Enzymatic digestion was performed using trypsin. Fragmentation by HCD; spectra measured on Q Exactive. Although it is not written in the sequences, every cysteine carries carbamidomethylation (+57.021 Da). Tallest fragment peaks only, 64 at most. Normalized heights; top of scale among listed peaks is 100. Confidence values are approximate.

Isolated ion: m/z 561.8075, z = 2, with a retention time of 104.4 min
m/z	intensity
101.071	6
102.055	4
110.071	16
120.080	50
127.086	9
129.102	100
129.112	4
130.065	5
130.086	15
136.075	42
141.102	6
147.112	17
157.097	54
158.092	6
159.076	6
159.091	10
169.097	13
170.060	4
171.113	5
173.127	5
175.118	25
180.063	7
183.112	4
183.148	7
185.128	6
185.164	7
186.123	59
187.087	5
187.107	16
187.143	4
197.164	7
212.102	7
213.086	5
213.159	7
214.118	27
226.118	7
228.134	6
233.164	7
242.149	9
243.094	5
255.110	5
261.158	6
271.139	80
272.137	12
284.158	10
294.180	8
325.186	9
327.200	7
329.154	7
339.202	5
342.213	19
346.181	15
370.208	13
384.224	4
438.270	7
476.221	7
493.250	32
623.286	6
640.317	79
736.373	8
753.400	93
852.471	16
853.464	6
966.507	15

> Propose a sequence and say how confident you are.
GVNVLFFGNR
Probability correct: 99%
Other contenders: none found

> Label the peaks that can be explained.
120.080 F immonium, 129.102 a2+, 129.112 R immonium, 157.097 b2+, 158.092 y1-NH3+, 175.118 y1+, 185.164 int VL-CO, 186.123 int VN-CO, 213.159 int VL, 214.118 int VN, 233.164 int LF-CO, 261.158 int LF, 271.139 b3+, 272.137 y2-NH3+, 327.200 int NVL, 329.154 y3-NH3+, 342.213 a4+, 346.181 y3+, 370.208 b4+, 476.221 y4-NH3+, 493.250 y4+, 623.286 y5-NH3+, 640.317 y5+, 736.373 y6-NH3+, 753.400 y6+, 852.471 y7+, 966.507 y8+

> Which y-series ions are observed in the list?
y1, y3, y4, y5, y6, y7 and y8.